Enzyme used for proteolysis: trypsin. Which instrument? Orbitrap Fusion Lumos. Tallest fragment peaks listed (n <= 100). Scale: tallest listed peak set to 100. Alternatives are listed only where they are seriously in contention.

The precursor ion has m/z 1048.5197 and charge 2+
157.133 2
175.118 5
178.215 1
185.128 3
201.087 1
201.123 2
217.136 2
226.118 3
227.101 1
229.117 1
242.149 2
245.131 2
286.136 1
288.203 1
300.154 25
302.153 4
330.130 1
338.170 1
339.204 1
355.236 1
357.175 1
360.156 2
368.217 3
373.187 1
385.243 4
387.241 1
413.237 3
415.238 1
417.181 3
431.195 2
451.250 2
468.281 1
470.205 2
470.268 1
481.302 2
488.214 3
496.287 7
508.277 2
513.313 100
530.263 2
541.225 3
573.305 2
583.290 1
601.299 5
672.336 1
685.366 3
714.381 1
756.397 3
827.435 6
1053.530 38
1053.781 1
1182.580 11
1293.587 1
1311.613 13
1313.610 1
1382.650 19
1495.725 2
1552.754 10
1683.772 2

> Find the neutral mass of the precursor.
Subtract 1.00728 from the m/z and multiply the result by 2: 2095.025 Da.

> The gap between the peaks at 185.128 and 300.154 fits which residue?
A gap of 115.026 fits aspartate (D), residue mass 115.027.

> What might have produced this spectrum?
LADLMGLAEEPEAAGDPQLR
Certainty: 0.99

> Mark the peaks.
157.133 [a2]; 175.118 [y1]; 185.128 [b2]; 201.087 [internal AE]; 201.123 [internal DL-CO]; 217.136 [internal LM-CO]; 226.118 [internal PQ]; 227.101 [internal EP]; 229.117 [internal DL]; 242.149 [internal QL]; 245.131 [internal LM]; 288.203 [y2]; 300.154 [b3]; 302.153 [internal LMG]; 330.130 [internal AEE]; 339.204 [internal PQL]; 360.156 [internal DLM]; 373.187 [internal MGLA]; 385.243 [a4]; 413.237 [b4]; 415.238 [internal LMGL]; 417.181 [internal DLMG]; 431.195 [internal ADLM]; 496.287 [y4-NH3]; 513.313 [y4]; 541.225 [internal PEAAGD]; 573.305 [a6]; 583.290 [b6-H2O]; 601.299 [b6]; 685.366 [y6]; 714.381 [b7]; 756.397 [y7]; 827.435 [y8]; 1053.530 [y10]; 1182.580 [y11]; 1311.613 [y12]; 1382.650 [y13]; 1495.725 [y14]; 1552.754 [y15]

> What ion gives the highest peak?
The peak at m/z 513.313 is assigned to y4, which represents the last 4 residues (PQLR), charge 1+.

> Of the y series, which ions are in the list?
y1, y2, y4, y6, y7, y8, y10, y11, y12, y13, y14 and y15.

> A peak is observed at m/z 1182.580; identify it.
Ion: y11. m/z: 1182.580. Corresponds to the last 11 residues (EPEAAGDPQLR), charge 1+.